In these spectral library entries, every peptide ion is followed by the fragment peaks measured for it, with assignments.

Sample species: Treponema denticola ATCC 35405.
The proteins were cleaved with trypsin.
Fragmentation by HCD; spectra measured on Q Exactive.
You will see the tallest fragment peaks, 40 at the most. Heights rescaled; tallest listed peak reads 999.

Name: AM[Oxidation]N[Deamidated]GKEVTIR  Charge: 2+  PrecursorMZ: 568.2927
[120.081,129]
[127.087,207]
[129.103,657]
[130.087,100]
[136.076,75]
[138.055,999]
[141.066,60]
[147.113,92]
[155.082,308] "b2-CH4SO"
[158.093,60] "y1-NH3"
[159.077,62]
[171.077,60]
[175.119,401] "y1"
[186.124,101] "internal GK"
[189.087,48]
[202.054,158]
[215.140,46] "internal TI"
[217.082,79]
[219.080,100] "b2"
[283.140,117]
[288.203,57] "y2"
[373.239,62]
[389.252,212] "y3"
[401.743,261] "y7²⁺"
[405.145,54]
[412.182,52]
[430.195,56] "internal N[Deamidated]GKE"
[459.257,268] "y8²⁺"
[488.320,372] "y4"
[491.767,70]
[500.775,135] "y9-CH4SO²⁺"
[527.290,59]
[532.774,59] "y9²⁺"
[536.295,100] "prec-CH4SO²⁺"
[617.363,555] "y5"
[745.461,105] "y6"
[802.480,510] "y7"
[899.495,80] "y8-H2O"
[900.484,142] "y8-NH3"
[917.507,743] "y8"
How sure: 99%

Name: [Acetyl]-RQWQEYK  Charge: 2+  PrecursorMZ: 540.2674
[120.081,67]
[129.102,844] "y1-H2O"
[130.065,116]
[130.086,485] "y1-NH3"
[136.076,999] "imm Y"
[147.113,639] "y1"
[158.102,47]
[159.092,60] "imm W"
[175.119,88]
[183.149,44]
[199.120,63] "b1"
[203.121,314]
[224.103,54]
[231.116,219]
[241.082,51]
[243.135,57]
[258.107,43] "internal QE"
[264.146,39]
[275.140,37] "y4-H2O²⁺"
[292.165,103] "y2-H2O"
[293.148,44] "y2-NH3"
[310.176,697] "y2"
[315.145,39] "internal QW"
[327.177,72] "b2"
[409.245,38]
[421.211,43] "y3-H2O"
[485.262,86] "a3"
[495.244,42] "b3-H2O"
[512.260,55]
[513.257,140] "b3"
[530.284,121]
[606.278,66]
[613.322,101] "a4"
[624.289,45] "b4-NH3"
[641.316,239] "b4"
[742.364,527] "a5"
[753.343,62]
[770.359,465] "b5"
[905.426,133] "a6"
[933.424,43] "b6"
How sure: 85%